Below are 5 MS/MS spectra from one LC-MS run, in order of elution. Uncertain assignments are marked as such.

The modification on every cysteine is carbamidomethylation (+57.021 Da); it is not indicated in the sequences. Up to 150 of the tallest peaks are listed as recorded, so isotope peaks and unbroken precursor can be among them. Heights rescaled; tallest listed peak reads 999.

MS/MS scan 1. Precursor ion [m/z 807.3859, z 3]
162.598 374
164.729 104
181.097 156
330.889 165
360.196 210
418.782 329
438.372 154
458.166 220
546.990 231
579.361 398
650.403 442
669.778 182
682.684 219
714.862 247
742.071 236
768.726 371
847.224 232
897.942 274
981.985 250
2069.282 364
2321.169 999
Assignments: 579.36 -> y5, 897.94 -> y16(2+), 981.99 -> y18(2+) +PA, 458.17 -> b3 +YIT(ph), 360.20 -> b3-H3PO4
Best hit: YIT(ph)PAPSAKTS(ph)PTTHQPPPIR
Estimated probability: 0.20
Could also be: YIT(ph)PAPSAKTSPTT(ph)HQPPPIR (0.15); YIT(ph)PAPSAKTSPT(ph)THQPPPIR (0.10); YIT(ph)PAPSAKT(ph)SPTTHQPPPIR (0.05)
Measured neutral mass: 2419.136 Da

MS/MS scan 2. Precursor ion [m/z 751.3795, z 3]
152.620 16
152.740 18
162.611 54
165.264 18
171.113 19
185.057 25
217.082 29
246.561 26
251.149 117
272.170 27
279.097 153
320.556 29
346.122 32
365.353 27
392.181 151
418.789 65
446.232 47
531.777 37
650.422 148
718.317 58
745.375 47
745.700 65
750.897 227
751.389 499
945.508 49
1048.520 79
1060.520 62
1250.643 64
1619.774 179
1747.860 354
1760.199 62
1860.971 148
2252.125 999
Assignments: 446.23 -> y4, 945.51 -> y8, 1060.52 -> y9 +D, 1619.77 -> y14, 1747.86 -> y15 +K, 1860.97 -> y16 +L, 279.10 -> b2 +YD, 392.18 -> b3 +L, 745.38 -> p-H2O(3+), 745.70 -> p-NH3(3+), 2252.13 -> p, 346.12 -> int TED
Best hit: YDLLKTEDLTDEEKLNNAK
Estimated probability: 0.90
Modified residues: none
Elemental formula: C97H158N24O37
Share of listed intensity explained: 58%
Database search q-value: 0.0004
Measured neutral mass: 2251.117 Da
Order not shown by the fragments: Y1-D2, T6-T10, E12-L15, N16-K19

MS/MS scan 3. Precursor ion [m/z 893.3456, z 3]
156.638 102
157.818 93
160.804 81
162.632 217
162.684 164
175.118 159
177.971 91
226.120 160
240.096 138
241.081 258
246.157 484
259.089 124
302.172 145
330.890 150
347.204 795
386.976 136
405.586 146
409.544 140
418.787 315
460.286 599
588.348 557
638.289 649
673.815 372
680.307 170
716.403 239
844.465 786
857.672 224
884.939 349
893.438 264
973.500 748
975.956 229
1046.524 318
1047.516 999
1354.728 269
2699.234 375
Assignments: 175.12 -> y1 +R, 246.16 -> y2 +A, 347.20 -> y3 +T, 460.29 -> y4 +L, 588.35 -> y5 +Q, 716.40 -> y6 +Q, 844.47 -> y7 +Q, 973.50 -> y8 +E
Best hit: DGFT(ph)DEEEEEGEEEEQQQLTAR
Estimated probability: 0.90
Modified residues: phosphorylation on T4
Elemental formula: C104H157N28O53P
Share of listed intensity explained: 40%
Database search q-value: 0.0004
Measured neutral mass: 2677.015 Da
Order not shown by the fragments: D1-E14

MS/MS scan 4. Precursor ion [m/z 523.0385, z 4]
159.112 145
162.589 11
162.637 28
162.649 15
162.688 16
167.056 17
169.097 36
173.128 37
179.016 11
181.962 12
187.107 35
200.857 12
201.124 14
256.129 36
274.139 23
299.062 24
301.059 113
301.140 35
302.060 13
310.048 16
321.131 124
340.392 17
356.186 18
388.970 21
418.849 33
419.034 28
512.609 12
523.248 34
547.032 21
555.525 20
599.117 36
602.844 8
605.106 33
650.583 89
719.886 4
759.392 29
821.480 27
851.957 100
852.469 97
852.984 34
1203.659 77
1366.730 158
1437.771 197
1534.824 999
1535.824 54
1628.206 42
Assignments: 1366.73 -> y11, 1437.77 -> y12 +A, 1534.82 -> y13 +P, 851.96 -> y15(2+) +PA, 187.11 -> b2 +SV, 274.14 -> b3 +S, 169.10 -> b2-H2O, 256.13 -> b3-H2O, 159.11 -> a2, 173.13 -> int SI-CO, 201.12 -> int SI, 1535.82 -> y13 M+1
Best hit: SVSIPAPAYYAHLVAFRAR
Estimated probability: 0.90
Modified residues: none
Elemental formula: C98H149N27O24
Share of listed intensity explained: 62%
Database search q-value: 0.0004
Measured neutral mass: 2088.125 Da
Order not shown by the fragments: S1-V2, P5-A6, Y9-R19

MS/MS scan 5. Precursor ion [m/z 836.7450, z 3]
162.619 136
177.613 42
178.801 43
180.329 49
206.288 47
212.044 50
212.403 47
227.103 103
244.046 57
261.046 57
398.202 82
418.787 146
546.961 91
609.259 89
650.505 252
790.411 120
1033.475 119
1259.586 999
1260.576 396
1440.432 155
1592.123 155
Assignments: 790.41 -> y8, 1033.48 -> y10 +QD, 1259.59 -> y12 +PE, 609.26 -> b5, 398.20 -> b4-H3PO4, 227.10 -> int PE
Best hit: S(ph)QSLILLSDVLPEQDGTATQANK
Estimated probability: 0.35
Could also be: SQS(ph)LILLSDVLPEQDGTATQANK (0.20)
Measured neutral mass: 2507.213 Da

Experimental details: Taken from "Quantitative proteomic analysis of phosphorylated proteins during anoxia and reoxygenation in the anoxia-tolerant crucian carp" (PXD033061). Sample organism: Carassius carassius. The sample: material: brain; extract: phosphopeptides (TiO2 enrichment). Enzyme used for proteolysis: trypsin. MS/MS acquired on Q Exactive.